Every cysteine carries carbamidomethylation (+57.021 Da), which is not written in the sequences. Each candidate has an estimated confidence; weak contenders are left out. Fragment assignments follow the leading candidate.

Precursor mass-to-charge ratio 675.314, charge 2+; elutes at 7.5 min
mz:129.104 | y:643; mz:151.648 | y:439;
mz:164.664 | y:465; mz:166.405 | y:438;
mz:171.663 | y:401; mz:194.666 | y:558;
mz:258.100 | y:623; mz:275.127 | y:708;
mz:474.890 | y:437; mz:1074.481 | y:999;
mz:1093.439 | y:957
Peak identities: 1093.439 [y9] | 1074.481 [b9] | 129.104 [y1-H2O]
Candidate: KKNQEDESDEK
Match confidence: 60%
Other possibilities: none in contention
Neutral mass: 1348.613 Da

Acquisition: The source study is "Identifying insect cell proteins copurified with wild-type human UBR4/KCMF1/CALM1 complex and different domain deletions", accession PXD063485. Taxon: Trichoplusia ni. Sample details: strain: High Five cells; material: purified recombinant human UBR4/KCMF1/CALM1 complex with copurified insect proteins; extract: HisTrap affinity and size-exclusion purification. The digest was prepared with trypsin. Measured on Orbitrap Exploris 480 (HCD).